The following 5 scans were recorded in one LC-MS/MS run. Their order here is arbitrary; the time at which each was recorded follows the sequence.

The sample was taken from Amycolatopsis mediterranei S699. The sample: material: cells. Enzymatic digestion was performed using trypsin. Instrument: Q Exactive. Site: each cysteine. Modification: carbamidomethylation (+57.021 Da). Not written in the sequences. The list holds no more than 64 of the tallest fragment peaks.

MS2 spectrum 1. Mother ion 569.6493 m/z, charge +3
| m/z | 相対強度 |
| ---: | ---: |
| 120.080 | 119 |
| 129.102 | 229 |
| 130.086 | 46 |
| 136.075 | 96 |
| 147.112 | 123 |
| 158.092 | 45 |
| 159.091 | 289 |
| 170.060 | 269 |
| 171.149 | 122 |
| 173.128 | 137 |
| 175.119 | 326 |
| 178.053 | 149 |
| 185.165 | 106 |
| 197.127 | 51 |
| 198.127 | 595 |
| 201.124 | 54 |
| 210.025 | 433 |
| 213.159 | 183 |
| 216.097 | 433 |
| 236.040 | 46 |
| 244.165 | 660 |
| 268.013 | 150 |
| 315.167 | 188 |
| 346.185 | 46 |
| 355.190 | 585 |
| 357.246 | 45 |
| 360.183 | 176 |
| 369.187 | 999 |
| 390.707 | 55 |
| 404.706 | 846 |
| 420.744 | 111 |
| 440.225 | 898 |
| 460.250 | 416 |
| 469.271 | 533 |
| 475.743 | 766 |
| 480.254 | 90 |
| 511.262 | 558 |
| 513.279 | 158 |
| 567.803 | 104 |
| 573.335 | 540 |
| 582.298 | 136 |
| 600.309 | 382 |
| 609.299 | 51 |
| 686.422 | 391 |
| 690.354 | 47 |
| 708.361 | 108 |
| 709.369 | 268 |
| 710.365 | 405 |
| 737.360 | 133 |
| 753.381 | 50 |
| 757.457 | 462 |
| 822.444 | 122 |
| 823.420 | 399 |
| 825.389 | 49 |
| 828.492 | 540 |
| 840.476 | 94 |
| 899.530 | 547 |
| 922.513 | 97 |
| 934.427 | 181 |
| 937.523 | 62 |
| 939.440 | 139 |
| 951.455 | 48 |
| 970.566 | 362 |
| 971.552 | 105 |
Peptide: RVQESHAAAAILGVER (99%)
Fragment ions: 120.080 b2-NH3^2+, 158.092 y1-NH3, 175.119 y1, 360.183 b6-H2O^2+, 369.187 b6^2+, 404.706 b7^2+, 440.225 b8^2+, 460.250 y4, 475.743 b9^2+, 511.262 b10^2+, 513.279 b4, 567.803 b11^2+, 573.335 y5, 582.298 b5-H2O, 600.309 b5, 686.422 y6, 757.457 y7, 828.492 y8, 899.530 y9, 970.566 y10
Eluted at 34.9 min

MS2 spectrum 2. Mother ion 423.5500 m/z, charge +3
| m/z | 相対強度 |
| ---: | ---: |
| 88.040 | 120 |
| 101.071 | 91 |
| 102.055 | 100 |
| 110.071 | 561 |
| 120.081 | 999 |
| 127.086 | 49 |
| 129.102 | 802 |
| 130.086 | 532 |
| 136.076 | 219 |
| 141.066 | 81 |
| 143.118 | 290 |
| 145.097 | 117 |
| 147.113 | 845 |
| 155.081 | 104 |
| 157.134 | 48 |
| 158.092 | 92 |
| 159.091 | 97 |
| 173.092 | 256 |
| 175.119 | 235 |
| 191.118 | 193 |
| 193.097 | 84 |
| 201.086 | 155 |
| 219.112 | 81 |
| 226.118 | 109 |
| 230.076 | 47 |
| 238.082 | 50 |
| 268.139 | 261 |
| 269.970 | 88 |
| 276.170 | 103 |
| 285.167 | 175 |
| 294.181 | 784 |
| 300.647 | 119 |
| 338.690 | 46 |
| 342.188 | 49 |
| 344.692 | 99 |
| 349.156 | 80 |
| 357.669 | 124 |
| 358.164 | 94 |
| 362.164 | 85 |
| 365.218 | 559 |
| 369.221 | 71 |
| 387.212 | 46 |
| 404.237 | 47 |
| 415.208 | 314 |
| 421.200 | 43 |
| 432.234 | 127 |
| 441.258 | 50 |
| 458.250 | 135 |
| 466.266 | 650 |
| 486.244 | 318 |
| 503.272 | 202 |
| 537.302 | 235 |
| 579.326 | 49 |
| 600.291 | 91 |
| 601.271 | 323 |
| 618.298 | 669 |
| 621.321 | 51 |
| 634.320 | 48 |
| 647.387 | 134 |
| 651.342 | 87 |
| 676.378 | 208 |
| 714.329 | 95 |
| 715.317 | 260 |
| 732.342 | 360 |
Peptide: QRFADNATAFK (99%)
Fragment ions: 88.040 imm D, 101.071 a1, 120.081 imm F, 129.102 y1-H2O, 130.086 y1-NH3, 145.097 AT-CO internal, 147.113 y1, 155.081 AT-H2O internal, 173.092 AT internal, 191.118 FA-CO internal, 219.112 FA internal, 230.076 DN internal, 268.139 b2-NH3, 276.170 y2-H2O, 285.167 b2, 294.181 y2, 300.647 b5-H2O^2+, 357.669 b6-H2O^2+, 358.164 b6-NH3^2+, 365.218 y3, 404.237 a3, 415.208 b3-NH3, 432.234 b3, 466.266 y4, 486.244 b4-NH3, 503.272 b4, 537.302 y5, 600.291 b5-H2O, 601.271 b5-NH3, 618.298 b5, 634.320 y6-NH3, 651.342 y6, 714.329 b6-H2O, 715.317 b6-NH3, 732.342 b6
Eluted at 38.6 min

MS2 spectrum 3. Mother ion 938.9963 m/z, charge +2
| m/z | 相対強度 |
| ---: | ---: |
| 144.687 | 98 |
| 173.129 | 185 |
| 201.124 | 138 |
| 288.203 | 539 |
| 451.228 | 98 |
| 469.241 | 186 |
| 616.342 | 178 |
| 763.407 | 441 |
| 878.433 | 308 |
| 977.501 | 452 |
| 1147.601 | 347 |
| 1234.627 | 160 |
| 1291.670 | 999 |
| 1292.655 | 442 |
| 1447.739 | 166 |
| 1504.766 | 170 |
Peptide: SLATGGVGSGIVDFGGVDLR (99%)
Fragment ions: 173.129 a2, 201.124 b2, 288.203 y2, 469.241 b6-H2O, 616.342 y6, 763.407 y7, 878.433 y8, 977.501 y9, 1147.601 y11, 1234.627 y12, 1291.670 y13, 1447.739 y15, 1504.766 y16
Eluted at 51.8 min

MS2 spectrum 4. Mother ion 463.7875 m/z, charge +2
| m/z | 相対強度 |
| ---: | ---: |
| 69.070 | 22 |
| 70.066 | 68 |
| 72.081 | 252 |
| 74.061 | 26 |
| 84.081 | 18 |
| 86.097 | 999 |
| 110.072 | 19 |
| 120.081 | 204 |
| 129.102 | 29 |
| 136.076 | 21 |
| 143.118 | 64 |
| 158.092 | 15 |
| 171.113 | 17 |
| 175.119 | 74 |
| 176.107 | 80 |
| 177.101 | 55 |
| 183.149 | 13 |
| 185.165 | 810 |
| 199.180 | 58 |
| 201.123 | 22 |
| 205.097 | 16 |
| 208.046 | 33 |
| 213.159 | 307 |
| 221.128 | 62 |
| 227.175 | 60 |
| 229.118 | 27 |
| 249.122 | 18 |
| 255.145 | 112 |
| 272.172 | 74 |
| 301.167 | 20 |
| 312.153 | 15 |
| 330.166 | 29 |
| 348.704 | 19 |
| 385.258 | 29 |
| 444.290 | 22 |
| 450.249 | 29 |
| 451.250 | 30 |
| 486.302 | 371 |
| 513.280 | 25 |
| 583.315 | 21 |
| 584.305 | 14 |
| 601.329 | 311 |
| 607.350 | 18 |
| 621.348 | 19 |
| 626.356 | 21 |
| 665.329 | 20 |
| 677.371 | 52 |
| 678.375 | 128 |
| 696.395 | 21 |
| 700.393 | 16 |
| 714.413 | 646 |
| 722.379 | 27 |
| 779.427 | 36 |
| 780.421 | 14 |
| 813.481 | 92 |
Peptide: IVLDTLPR (99%)
Fragment ions: 70.066 imm P, 72.081 imm V, 74.061 imm T, 86.097 imm L/I, 158.092 y1-NH3, 175.119 y1, 185.165 a2, 201.123 LD-CO internal, 213.159 b2, 229.118 LD internal, 255.145 y2-NH3, 272.172 y2, 301.167 y5^2+, 312.153 LDT-H2O internal, 330.166 LDT internal, 348.704 y6-H2O^2+, 385.258 y3, 486.302 y4, 583.315 y5-H2O, 584.305 y5-NH3, 601.329 y5, 714.413 y6, 813.481 y7
Eluted at 39.1 min

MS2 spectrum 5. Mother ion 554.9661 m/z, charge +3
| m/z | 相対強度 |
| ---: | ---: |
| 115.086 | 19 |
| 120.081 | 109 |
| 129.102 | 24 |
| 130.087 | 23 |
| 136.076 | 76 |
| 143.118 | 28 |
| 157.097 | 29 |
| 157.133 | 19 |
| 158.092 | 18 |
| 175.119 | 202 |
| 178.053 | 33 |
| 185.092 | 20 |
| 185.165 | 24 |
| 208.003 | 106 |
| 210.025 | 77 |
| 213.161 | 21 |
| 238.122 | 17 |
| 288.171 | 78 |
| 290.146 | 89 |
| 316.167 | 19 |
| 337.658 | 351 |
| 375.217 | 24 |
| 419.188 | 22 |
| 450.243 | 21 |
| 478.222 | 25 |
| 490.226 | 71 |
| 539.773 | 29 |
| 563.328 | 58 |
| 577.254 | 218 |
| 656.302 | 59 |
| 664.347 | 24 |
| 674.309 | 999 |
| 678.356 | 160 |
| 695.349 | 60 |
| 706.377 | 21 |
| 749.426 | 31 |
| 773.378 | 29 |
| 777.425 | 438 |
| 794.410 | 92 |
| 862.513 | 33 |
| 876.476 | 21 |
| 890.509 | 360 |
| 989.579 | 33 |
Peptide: LAAHGLDVLVPSAEDR (99%)
Fragment ions: 157.097 PS-CO internal, 157.133 a2, 158.092 y1-NH3, 175.119 y1, 185.092 PS internal, 185.165 VL-CO internal, 213.161 VL internal, 290.146 y2, 337.658 y6^2+, 375.217 b4-H2O, 419.188 y3, 450.243 b5, 490.226 y4, 563.328 b6, 577.254 y5, 656.302 y6-H2O, 674.309 y6, 678.356 b7, 749.426 a8, 773.378 y7, 777.425 b8, 862.513 a9, 890.509 b9, 989.579 b10
Eluted at 41.5 min